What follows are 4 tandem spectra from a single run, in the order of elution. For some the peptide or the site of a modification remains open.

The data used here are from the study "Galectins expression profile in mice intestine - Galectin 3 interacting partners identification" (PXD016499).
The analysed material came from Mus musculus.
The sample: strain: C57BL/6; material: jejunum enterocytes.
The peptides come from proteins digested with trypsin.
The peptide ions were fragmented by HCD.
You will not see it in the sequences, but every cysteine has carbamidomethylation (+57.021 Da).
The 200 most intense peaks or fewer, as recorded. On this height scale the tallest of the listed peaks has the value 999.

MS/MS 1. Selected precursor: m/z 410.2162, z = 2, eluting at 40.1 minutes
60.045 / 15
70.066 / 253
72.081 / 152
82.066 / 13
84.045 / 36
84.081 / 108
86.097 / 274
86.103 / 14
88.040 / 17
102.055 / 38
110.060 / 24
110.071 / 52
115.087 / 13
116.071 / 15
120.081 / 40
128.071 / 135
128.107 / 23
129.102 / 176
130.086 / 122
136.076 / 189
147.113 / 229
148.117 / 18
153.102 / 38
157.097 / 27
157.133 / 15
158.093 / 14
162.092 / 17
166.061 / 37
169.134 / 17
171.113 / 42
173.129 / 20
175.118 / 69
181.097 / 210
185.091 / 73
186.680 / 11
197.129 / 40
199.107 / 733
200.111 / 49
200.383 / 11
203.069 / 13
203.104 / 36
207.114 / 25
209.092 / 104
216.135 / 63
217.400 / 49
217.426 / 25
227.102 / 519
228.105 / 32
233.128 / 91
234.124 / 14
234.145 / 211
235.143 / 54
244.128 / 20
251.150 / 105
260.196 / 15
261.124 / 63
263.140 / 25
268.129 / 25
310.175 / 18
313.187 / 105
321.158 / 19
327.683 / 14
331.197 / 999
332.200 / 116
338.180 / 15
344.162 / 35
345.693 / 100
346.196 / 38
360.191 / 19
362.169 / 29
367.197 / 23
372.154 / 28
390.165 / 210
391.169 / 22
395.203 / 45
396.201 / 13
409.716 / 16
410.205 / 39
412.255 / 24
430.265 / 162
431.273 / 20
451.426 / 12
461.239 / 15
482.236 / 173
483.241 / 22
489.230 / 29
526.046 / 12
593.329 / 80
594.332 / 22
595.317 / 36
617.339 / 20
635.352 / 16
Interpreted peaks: [(147.113, "y1+ +K"), (234.145, "y2+ +S"), (331.197, "y3+ +P"), (430.265, "y4+ +V"), (593.329, "y5+ +Y"), (227.102, "b2+ +[Delta:H(2)C(2)]-EA"), (390.165, "b3+ +Y"), (489.230, "b4+ +V"), (129.102, "y1-H2O+"), (130.086, "y1-NH3+"), (216.135, "y2-H2O+"), (313.187, "y3-H2O+"), (412.255, "y4-H2O+"), (209.092, "b2-H2O+"), (372.154, "b3-H2O+"), (128.071, "a1+"), (199.107, "a2+"), (362.169, "a3+"), (461.239, "a4+"), (157.097, "internal-PS-CO"), (169.134, "internal-VP-CO"), (185.091, "internal-PS"), (197.129, "internal-VP"), (235.143, "internal-YV-CO"), (263.140, "internal-YV"), (360.191, "internal-YVP"), (60.045, "imm S"), (70.066, "imm P"), (72.081, "imm V"), (84.045, "imm E-H2O"), (84.081, "imm K-NH3"), (102.055, "imm E"), (136.076, "imm Y"), (148.117, "y1+ M+1"), (200.111, "a2+ M+1"), (228.105, "b2+ M+1"), (332.200, "y3+ M+1"), (391.169, "b3+ M+1"), (594.332, "y5+ M+1")]
ID: [Delta:H(2)C(2)]-EAYVPSK (80%)

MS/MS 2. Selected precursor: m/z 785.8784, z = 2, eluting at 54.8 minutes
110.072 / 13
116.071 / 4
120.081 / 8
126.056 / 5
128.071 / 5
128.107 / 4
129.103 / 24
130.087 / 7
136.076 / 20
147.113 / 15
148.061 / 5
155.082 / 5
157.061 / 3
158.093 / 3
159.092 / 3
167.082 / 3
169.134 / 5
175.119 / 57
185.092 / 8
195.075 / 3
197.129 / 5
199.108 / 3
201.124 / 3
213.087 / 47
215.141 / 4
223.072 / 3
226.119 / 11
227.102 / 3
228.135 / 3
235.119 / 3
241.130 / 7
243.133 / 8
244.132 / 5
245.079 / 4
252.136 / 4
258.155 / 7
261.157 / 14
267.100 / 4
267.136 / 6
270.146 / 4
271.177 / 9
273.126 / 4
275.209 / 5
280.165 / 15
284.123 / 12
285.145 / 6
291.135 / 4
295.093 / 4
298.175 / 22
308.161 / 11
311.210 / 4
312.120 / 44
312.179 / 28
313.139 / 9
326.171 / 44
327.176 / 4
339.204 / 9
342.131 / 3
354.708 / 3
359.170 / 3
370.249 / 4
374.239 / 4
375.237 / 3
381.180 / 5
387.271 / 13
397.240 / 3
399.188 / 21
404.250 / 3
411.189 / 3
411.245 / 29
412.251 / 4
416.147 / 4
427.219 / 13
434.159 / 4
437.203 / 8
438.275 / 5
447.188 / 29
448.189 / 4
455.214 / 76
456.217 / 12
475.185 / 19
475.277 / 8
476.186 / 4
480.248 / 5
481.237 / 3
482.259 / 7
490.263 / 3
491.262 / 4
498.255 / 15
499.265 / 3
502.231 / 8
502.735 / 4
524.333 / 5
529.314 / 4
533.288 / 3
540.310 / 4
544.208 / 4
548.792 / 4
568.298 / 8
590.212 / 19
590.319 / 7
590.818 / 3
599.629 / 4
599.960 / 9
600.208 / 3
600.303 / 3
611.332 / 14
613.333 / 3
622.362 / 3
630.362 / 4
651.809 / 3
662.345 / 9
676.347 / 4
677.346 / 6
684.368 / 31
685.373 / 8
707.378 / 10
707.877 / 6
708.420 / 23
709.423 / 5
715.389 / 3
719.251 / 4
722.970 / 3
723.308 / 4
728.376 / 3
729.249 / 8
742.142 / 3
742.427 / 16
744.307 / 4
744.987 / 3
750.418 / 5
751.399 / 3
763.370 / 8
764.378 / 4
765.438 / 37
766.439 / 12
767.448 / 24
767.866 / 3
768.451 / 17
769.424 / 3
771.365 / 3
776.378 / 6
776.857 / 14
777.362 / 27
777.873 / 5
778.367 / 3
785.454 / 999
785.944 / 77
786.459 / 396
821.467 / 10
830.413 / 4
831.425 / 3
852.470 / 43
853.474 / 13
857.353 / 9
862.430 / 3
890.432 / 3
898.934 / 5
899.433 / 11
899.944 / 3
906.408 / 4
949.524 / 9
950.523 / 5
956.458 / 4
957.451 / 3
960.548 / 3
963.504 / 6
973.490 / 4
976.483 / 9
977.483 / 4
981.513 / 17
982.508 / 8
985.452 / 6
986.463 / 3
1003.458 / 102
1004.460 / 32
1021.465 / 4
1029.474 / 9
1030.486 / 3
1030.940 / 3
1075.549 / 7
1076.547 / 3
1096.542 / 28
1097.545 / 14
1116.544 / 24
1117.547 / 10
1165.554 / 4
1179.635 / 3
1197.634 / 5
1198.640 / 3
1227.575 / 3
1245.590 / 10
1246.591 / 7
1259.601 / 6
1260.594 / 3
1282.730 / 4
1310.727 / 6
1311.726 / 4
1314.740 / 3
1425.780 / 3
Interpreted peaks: [(147.113, "y1+ +K"), (275.209, "y2+ +K"), (404.250, "y3+ +E"), (533.288, "y4+ +E"), (777.362, "y6+ +DE"), (906.408, "y7+ +E"), (1003.458, "y8+ +P"), (502.231, "y8++"), (1116.544, "y9+ +L"), (1245.590, "y10+ +E"), (213.087, "b2+ +[Delta:H(2)C(2)]-EG"), (326.171, "b3+ +L"), (455.214, "b4+ +E"), (568.298, "b5+ +L"), (129.103, "y1-H2O+"), (130.087, "y1-NH3+"), (985.452, "y8-H2O+"), (1227.575, "y10-H2O+"), (195.075, "b2-H2O+"), (308.161, "b3-H2O+"), (437.203, "b4-H2O+"), (776.378, "b7-H2O+"), (128.071, "a1+"), (185.092, "a2+"), (298.175, "a3+"), (427.219, "a4+"), (342.131, "internal-PED"), (327.176, "b3+ M+1"), (456.217, "b4+ M+1"), (502.735, "y8++ M+1"), (778.367, "y6+ M+1"), (986.463, "y8-H2O+ M+1"), (1004.460, "y8+ M+1"), (1117.547, "y9+ M+1"), (1246.591, "y10+ M+1")]
ID: [Delta:H(2)C(2)]-EGLELPEDEEEKK (85%)

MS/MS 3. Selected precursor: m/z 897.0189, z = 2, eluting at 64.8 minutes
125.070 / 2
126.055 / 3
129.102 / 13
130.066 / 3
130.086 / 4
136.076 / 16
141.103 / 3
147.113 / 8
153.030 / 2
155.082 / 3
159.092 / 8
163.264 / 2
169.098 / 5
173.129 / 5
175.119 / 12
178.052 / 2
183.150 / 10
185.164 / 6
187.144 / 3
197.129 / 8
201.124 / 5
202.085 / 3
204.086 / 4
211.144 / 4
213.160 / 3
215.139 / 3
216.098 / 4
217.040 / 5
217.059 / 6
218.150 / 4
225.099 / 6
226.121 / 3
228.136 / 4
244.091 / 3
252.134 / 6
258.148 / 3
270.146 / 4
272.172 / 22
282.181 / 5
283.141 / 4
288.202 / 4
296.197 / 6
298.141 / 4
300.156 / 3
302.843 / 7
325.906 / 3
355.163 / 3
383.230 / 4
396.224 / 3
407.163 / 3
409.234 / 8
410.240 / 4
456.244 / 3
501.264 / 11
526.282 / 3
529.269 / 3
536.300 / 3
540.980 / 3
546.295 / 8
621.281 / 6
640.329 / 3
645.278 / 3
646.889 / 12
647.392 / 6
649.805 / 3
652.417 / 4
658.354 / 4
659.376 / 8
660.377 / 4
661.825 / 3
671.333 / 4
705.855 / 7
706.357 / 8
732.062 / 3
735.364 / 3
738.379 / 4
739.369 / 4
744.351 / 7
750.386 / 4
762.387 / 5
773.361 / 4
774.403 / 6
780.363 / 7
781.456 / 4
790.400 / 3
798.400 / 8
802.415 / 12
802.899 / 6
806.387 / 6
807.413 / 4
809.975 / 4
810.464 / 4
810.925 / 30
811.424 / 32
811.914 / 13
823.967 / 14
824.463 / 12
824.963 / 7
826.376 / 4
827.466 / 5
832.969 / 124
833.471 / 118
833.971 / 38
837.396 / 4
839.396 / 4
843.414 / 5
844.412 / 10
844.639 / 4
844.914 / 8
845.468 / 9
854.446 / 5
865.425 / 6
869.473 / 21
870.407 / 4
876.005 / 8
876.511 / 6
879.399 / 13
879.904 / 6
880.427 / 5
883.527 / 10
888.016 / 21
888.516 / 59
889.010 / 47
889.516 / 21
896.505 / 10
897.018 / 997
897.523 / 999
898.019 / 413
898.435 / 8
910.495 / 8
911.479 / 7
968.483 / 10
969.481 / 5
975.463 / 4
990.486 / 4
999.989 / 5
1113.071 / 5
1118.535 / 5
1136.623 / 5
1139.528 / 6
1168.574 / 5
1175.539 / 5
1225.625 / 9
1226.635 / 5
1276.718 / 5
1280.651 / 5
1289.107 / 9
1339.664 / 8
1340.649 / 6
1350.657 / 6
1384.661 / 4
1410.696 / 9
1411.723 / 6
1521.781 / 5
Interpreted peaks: [(147.113, "y1+ +K"), (501.264, "y4+ +PQE"), (883.527, "y7+ +LLR"), (827.466, "y14++"), (197.129, "b2+ +[Delta:H(2)C(2)]-LG"), (296.197, "b3+ +V"), (383.230, "b4+ +S"), (652.417, "b6+ +IR"), (781.456, "b7+ +E"), (910.495, "b8+ +E"), (646.889, "b11++ +LLR"), (823.967, "b14++ +PQE"), (129.102, "y1-H2O+"), (130.086, "y1-NH3+"), (258.148, "y2-H2O+"), (888.016, "p-H2O++"), (888.516, "p-NH3++"), (897.018, "p++"), (647.392, "b11++ M+1"), (824.463, "b14++ M+1"), (824.963, "b14++ M+2"), (889.010, "p-NH3++ M+1"), (889.516, "p-NH3++ M+2"), (897.523, "p++ M+1"), (898.019, "p++ M+2")]
ID: [Delta:H(2)C(2)]-LGVSIREELLRPQEK (70%)

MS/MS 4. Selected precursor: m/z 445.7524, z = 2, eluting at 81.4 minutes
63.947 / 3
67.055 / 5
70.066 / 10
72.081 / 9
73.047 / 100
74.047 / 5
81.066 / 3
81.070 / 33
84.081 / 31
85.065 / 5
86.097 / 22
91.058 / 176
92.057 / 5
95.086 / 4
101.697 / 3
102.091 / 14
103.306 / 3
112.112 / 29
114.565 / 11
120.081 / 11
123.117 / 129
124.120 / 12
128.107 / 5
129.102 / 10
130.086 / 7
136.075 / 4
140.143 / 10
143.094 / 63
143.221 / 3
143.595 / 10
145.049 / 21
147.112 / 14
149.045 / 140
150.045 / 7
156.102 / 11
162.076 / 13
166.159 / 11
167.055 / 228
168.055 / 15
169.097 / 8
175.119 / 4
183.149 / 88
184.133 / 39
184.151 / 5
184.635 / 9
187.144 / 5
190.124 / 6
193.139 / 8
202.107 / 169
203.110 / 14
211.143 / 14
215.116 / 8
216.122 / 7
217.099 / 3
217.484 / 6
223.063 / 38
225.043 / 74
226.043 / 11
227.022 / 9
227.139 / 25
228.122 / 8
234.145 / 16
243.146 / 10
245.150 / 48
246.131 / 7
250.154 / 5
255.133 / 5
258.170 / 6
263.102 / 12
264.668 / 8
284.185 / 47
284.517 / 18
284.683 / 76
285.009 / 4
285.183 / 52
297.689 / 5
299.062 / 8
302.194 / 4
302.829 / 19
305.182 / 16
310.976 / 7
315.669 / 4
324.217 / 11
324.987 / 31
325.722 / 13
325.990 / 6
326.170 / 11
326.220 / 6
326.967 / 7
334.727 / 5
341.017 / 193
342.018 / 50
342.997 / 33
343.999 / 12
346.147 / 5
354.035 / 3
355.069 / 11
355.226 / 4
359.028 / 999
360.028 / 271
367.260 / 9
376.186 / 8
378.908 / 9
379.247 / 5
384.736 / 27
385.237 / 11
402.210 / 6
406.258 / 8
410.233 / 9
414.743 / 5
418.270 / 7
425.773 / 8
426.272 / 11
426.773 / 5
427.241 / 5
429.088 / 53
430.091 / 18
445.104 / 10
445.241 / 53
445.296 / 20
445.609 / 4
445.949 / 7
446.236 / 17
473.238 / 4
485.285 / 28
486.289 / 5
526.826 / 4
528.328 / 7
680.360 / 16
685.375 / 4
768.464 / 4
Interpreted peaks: [(147.112, "y1+ +K"), (234.145, "y2+ +S"), (305.182, "y3+ +A"), (418.270, "y4+ +I"), (680.360, "y6+ +DF"), (211.143, "b2+ +[Delta:H(2)C(2)]-AL"), (326.170, "b3+ +D"), (473.238, "b4+ +F"), (129.102, "y1-H2O+"), (130.086, "y1-NH3+"), (70.066, "a1+"), (183.149, "a2+"), (445.241, "a4+"), (84.081, "imm K-NH3"), (86.097, "imm L/I"), (120.081, "imm F"), (184.151, "a2+ M+1")]
ID: [Delta:H(2)C(2)]-ALDFIASK (40%)